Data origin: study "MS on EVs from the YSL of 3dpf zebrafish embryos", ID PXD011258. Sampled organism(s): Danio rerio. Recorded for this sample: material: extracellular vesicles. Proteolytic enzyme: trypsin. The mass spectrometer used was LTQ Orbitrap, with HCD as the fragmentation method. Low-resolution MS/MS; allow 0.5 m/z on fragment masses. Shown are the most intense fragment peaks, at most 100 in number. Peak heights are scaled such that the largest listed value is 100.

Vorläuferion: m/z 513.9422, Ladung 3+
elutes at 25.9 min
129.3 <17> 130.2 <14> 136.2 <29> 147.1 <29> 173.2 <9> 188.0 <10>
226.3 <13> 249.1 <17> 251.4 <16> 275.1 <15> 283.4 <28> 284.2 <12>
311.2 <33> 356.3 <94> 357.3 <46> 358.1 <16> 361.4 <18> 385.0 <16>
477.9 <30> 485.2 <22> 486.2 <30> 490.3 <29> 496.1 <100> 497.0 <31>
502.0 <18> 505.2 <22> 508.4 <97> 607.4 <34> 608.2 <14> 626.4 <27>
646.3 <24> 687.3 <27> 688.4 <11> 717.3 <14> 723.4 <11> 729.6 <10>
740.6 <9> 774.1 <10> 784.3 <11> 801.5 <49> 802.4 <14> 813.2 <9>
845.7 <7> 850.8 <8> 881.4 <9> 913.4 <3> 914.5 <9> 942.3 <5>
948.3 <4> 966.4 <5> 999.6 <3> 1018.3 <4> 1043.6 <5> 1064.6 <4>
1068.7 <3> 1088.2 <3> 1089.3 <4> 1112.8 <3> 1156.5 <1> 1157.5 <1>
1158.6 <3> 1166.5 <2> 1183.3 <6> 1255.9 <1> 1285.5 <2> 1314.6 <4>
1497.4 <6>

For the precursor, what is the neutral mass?
It is 1538.805 Da, since (m/z − 1.00728) × 3 gives that value.

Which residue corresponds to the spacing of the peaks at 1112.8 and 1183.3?
Observed 70.5, residue mass 71.0, matched to alanine (A).

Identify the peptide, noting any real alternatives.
{"RKPDEINDGSAPLK": "confident, 99%"}

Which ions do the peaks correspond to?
{"a1 or y1-18": 129.3, "y1": 147.1, "b4^2": 249.1, "b8^2": 485.2, "parent-18^3": 508.4, "b5": 626.4, "y7": 687.3, "y7+i": 688.4, "y8-17": 784.3, "y8": 801.5, "y8+i": 802.4, "y9": 914.5, "y10": 1043.6, "b10": 1112.8, "y11": 1158.6, "b11-17": 1166.5, "b11": 1183.3}